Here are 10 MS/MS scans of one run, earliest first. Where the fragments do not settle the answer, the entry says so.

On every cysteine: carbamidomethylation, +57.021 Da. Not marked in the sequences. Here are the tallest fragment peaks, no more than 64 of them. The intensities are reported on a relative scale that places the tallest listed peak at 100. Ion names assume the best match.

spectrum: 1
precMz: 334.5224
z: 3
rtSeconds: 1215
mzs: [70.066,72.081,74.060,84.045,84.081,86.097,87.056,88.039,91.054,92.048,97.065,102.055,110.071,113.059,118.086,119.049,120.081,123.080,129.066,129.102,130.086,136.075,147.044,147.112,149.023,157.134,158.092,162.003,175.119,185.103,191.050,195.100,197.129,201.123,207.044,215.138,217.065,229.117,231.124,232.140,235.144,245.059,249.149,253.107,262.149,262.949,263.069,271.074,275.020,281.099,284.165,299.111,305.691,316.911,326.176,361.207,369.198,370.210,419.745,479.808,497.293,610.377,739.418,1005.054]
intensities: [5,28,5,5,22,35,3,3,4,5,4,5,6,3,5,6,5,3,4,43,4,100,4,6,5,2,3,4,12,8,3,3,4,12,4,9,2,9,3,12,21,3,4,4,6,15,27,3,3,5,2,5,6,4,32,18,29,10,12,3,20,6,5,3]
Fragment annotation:
175.119 y1
232.140 y2
369.198 y3
185.103 y3 2+
497.293 y4
249.149 y4 2+
610.377 y5
305.691 y5 2+
739.418 y6
370.210 y6 2+
419.745 y7 2+
158.092 y1-NH3
361.207 y6-H2O 2+
235.144 a2
201.123 internal VE-CO
229.117 internal VE
72.081 imm(V)
84.045 imm(E-H2O)
84.081 imm(K-NH3)
86.097 imm(L/I)
102.055 imm(E)
110.071 imm(H)
136.075 imm(Y)
Candidates:
#1 YVELKHGR (70%)
#2 YVEIKHGR (30%)

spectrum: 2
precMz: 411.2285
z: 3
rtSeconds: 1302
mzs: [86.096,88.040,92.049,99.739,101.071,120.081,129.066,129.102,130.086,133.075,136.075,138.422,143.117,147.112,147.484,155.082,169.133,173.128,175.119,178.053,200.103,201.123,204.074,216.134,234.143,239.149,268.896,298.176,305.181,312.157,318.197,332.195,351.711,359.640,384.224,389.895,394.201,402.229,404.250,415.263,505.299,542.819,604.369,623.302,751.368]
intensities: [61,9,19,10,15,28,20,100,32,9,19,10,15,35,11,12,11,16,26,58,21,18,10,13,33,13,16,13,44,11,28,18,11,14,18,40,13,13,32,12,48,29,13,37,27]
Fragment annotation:
147.112 y1
234.143 y2
305.181 y3
404.250 y4
505.299 y5
604.369 y6
415.263 y8 2+
542.819 y11 2+
129.102 y1-H2O
130.086 y1-NH3
216.134 y2-H2O
389.895 prec-CH4SO 3+
298.176 internal PVT
384.224 internal PGTK
Candidates:
#1 M[Oxidation]PGTKPVTVASK (99%)
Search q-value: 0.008

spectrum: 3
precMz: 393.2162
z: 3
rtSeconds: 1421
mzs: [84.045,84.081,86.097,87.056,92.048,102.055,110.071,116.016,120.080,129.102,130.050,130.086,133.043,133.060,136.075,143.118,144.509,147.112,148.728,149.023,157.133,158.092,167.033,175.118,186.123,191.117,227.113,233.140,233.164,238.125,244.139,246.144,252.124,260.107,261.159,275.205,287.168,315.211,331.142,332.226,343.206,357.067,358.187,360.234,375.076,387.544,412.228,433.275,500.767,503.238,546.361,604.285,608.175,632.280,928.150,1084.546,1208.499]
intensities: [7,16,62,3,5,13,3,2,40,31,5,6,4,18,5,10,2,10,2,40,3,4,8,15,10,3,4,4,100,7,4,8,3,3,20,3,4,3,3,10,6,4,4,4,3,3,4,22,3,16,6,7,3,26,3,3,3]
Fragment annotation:
147.112 y1
275.205 y2
332.226 y3
433.275 y4
546.361 y5
244.139 b2
343.206 b3
503.238 b4
252.124 b4 2+
632.280 b5
129.102 y1-H2O
130.086 y1-NH3
227.113 b2-NH3
315.211 a3
604.285 a5
387.544 prec-NH3 3+
287.168 internal TGK
84.045 imm(E-H2O)
84.081 imm(K-NH3)
86.097 imm(L/I)
102.055 imm(E)
133.043 imm(C(cam))
Candidates:
#1 SRVCELTGKK (99%)
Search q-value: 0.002

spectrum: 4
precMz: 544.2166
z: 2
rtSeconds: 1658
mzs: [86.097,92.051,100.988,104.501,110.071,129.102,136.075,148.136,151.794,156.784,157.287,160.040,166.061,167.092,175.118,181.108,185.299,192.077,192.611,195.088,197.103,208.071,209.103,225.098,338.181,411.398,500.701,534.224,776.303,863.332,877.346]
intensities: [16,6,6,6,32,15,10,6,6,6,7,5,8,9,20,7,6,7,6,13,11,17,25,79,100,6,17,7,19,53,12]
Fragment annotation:
175.118 y1
338.181 y2
776.303 y5
863.332 y6
500.701 y7 2+
225.098 b2
197.103 a2
110.071 imm(H)
136.075 imm(Y)
Candidates:
#1 SHSYCDYR (99%)
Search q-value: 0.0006

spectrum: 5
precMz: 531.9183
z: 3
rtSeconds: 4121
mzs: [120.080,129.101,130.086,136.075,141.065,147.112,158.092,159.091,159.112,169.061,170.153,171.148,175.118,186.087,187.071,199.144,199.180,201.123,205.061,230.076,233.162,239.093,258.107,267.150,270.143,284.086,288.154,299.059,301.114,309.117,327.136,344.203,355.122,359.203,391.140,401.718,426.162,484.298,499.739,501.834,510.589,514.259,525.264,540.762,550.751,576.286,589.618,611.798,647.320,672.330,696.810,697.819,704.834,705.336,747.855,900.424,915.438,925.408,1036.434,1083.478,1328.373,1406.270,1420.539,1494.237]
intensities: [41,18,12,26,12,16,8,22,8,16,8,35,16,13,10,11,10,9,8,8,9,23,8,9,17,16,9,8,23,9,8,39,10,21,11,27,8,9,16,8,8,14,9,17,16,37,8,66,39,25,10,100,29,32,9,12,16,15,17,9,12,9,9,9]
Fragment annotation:
175.118 y1
344.203 y5 2+
401.718 y6 2+
540.762 y8 2+
576.286 y9 2+
611.798 y10 2+
647.320 y11 2+
704.834 y12 2+
186.087 b2
301.114 b3
484.298 y4-NH3
900.424 y7-NH3
169.061 b2-NH3
284.086 b3-NH3
355.122 b4-NH3
426.162 b5-NH3
158.092 a2
258.107 internal DAA
136.075 imm(Y)
159.091 imm(W)
705.336 y12 2+ isotope
Candidates:
#1 ANDAAAYDDWVRAR (99%)
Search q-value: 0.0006

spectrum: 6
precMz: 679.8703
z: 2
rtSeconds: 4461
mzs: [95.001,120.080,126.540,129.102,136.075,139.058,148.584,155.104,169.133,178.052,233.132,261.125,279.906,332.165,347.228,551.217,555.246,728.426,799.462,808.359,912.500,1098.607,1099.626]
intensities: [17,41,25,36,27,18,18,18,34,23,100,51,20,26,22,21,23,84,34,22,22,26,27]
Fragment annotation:
347.228 y3
728.426 y7
799.462 y8
1098.607 y11
261.125 b2
332.165 b3
129.102 y1-H2O
233.132 a2
Candidates:
#1 M[Oxidation]IADIAPGNISIK (90%)
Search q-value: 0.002

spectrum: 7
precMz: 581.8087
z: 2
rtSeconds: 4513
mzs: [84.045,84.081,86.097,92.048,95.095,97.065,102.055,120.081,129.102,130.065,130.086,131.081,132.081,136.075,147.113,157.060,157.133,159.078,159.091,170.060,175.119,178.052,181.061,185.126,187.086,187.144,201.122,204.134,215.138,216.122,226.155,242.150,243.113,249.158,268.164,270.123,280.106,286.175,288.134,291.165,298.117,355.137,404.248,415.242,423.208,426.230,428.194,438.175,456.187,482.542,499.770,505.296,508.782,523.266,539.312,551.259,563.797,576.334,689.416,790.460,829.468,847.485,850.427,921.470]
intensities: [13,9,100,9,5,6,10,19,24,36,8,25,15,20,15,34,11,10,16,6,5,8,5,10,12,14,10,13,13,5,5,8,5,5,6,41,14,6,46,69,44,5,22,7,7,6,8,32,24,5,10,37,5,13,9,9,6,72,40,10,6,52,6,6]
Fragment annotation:
147.113 y1
204.134 y2
291.165 y3
404.248 y4
505.296 y5
576.334 y6
689.416 y7
790.460 y8
847.485 y9
129.102 y1-H2O
130.086 y1-NH3
829.468 y9-H2O
415.242 y9-H2O 2+
298.117 b2-H2O
355.137 b3-H2O
456.187 b4-H2O
102.055 a1
288.134 a2
131.081 internal GT-CO
157.133 internal LA-CO
159.078 internal GT
185.126 internal LA
187.144 internal TL-CO
201.122 internal IS
215.138 internal TL
268.164 internal TLA-H2O
286.175 internal TLA
84.045 imm(E-H2O)
84.081 imm(K-NH3)
86.097 imm(L/I)
159.091 imm(W)
Candidates:
#1 EWGTLATISGK (99%)
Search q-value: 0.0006

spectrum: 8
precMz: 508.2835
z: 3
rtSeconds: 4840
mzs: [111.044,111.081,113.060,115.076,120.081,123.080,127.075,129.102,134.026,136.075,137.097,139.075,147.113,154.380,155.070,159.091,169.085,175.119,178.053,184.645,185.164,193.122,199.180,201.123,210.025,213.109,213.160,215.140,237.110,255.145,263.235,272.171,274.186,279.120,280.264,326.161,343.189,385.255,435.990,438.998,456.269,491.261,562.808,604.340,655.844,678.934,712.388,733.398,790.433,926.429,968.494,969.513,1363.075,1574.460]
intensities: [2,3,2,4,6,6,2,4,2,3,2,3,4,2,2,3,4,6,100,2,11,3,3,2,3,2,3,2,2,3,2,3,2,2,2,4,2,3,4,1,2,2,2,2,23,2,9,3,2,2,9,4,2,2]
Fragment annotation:
175.119 y1
272.171 y2
385.255 y3
968.494 y8
562.808 y9 2+
655.844 y10 2+
712.388 y11 2+
213.160 b2
255.145 y2-NH3
185.164 a2
456.269 internal LWR
159.091 imm(W)
Candidates:
#1 VLWRPVEEELPR (99%)
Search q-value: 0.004

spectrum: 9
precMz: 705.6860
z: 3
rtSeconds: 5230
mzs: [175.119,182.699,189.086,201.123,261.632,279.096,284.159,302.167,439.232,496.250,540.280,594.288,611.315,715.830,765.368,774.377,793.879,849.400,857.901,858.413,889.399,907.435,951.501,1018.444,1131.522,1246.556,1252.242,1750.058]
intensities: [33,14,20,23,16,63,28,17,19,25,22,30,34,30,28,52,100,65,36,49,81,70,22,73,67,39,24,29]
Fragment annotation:
175.119 y1
594.288 y10 2+
715.830 y12 2+
765.368 y13 2+
793.879 y14 2+
857.901 y15 2+
907.435 y16 2+
189.086 b2
302.167 b3
849.400 y15-NH3 2+
284.159 b3-H2O
201.123 internal SI
Candidates:
#1 TSIVQGVQDAEDRLNEANR (90%)
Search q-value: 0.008

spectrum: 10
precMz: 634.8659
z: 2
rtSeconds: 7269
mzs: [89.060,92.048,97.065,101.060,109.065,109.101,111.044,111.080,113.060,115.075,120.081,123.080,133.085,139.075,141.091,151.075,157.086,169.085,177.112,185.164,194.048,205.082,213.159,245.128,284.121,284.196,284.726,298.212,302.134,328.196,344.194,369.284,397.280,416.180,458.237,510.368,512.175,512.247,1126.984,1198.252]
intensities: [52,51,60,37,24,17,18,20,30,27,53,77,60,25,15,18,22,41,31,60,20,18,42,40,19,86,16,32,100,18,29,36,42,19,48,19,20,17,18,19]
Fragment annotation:
205.082 y2
302.134 y3
416.180 y4
213.159 b2
284.196 b3
397.280 b4
510.368 b5
284.121 y3-H2O
185.164 a2
369.284 a4
298.212 internal ALL
344.194 internal PFV
458.237 internal PFVN
120.081 imm(F)
Candidates:
#1 IVALLPFVNPEG (99%)
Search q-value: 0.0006

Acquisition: Metaproteomics of free-living bacterioplankton (0.2–3 µm) during a North Sea spring phytoplankton bloom, sampled at 7 am and 9 pm on three consecutive days to resolve semi-diurnal changes, plus single morning samples six days before and four days after to capture longer-term changes. Each filter was analysed in replicate by gel fractionation LC-MS/MS. Conditions of this sample: organism: bacterioplankton community (unclassified bacteria); material: seawater, 0.2-3 µm filter fraction (free-living bacteria); setting: coastal North Sea, 1 m depth, spring phytoplankton bloom; time: sampling day 7; time of day: 9 pm (late); fraction: gel slice 20. The sample was digested using trypsin. Note that the data were acquired on Q Exactive with HCD fragmentation.